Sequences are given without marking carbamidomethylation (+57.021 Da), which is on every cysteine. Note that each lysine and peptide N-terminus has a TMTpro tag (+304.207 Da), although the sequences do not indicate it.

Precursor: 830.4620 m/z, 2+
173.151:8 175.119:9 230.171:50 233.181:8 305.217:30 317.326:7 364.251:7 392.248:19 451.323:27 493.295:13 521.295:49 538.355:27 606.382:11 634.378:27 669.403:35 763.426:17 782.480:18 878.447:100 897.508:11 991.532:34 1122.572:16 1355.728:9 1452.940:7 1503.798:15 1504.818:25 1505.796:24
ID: SELEDIMSK [firm, 99%]
Calculated monoisotopic mass: 1658.9046 Da | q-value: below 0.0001 | Protein match: Phosphatidylinositol 3,4,5-trisphosphate-dependent Rac exchanger 1 protein (Prex1, Q69ZK0) | Position in protein: 500-508 | Protein's organism: Mus musculus | Neutral mass: 1658.909 Da | Residues the ladder does not order: none
Peak labels: 451.323 y1 | 538.355 y2 | 782.480 y4 | 897.508 y5 | 392.248 b1 | 521.295 b2 | 634.378 b3 | 763.426 b4 | 878.447 b5 | 991.532 b6 | 1122.572 b7 | 364.251 a1 | 493.295 a2 | 606.382 a3 | 305.217 whole tag

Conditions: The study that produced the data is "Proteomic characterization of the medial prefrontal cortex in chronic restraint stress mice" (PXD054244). The sample material stems from Mus musculus. Chronic restraint stress was used to model depression in mice, and proteins of the medial prefrontal cortex were compared between stressed and control mice by TMT-labelled quantitative proteomics. Differential proteins were analysed for functional enrichment, pointing to synaptic function, autophagy and Wnt2b/beta-catenin signalling. Medial prefrontal cortex lysed in SDS buffer with protease inhibitors, reduced with DTT, alkylated with iodoacetamide, acetone precipitated, digested, TMT labelled; LC-MS/MS on Orbitrap Fusion Lumos. Sample details: material: medial prefrontal cortex. Digestion: trypsin. Spectra were acquired on Orbitrap Fusion Lumos.